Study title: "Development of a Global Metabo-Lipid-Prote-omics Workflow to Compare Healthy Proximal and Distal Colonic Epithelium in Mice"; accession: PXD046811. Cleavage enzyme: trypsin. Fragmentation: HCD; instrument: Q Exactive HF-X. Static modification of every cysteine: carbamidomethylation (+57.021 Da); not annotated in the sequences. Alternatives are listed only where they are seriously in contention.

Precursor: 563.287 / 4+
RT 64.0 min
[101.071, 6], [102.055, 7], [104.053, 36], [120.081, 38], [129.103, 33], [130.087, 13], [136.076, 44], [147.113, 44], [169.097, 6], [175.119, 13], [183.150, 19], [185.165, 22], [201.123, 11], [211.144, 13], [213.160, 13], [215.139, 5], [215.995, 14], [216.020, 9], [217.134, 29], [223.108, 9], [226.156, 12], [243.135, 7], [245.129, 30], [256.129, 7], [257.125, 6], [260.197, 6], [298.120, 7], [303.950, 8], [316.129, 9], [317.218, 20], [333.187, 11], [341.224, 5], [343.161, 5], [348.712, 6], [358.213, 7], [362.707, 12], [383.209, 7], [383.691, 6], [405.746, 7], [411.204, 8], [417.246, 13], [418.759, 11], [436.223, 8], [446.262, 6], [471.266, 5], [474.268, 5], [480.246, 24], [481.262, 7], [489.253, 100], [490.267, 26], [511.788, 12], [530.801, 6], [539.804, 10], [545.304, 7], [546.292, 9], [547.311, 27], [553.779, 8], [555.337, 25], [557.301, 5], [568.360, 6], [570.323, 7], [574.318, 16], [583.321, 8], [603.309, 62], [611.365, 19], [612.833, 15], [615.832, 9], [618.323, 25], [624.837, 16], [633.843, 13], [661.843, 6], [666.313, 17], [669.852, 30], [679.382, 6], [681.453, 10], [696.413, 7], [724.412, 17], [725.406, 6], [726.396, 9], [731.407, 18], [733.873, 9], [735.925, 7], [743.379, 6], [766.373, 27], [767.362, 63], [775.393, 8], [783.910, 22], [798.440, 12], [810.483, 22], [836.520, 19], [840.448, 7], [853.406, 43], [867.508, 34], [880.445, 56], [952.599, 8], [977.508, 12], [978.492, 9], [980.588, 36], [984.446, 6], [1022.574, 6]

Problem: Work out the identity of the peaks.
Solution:
102.055 imm. E
104.053 imm. M
136.076 imm. Y
175.119 y1
256.129 int(PAS)
362.707 b7^2+
383.691 y6^2+
417.246 y3
471.266 b4
481.262 b10-H2O^2+
490.267 b10^2+
530.801 b11-H2O^2+
539.804 b11^2+
546.292 y4
574.318 b12-H2O^2+
583.321 b12^2+
603.309 y5
624.837 b13-H2O^2+
633.843 b13^2+
696.413 a7
724.412 b7
733.873 b15-H2O^2+
766.373 y6
853.406 y7
984.446 y8

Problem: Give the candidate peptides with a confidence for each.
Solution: {"GRKEPGVPASVSTMSYGELER": 0.99}
Apparently also in the isolation window: RVLQALEGLK [z=2] - y1 147.113, y2 260.197, y3 317.218, y4 446.262, b5 568.360, b7 810.483, b8 867.508, b9 980.588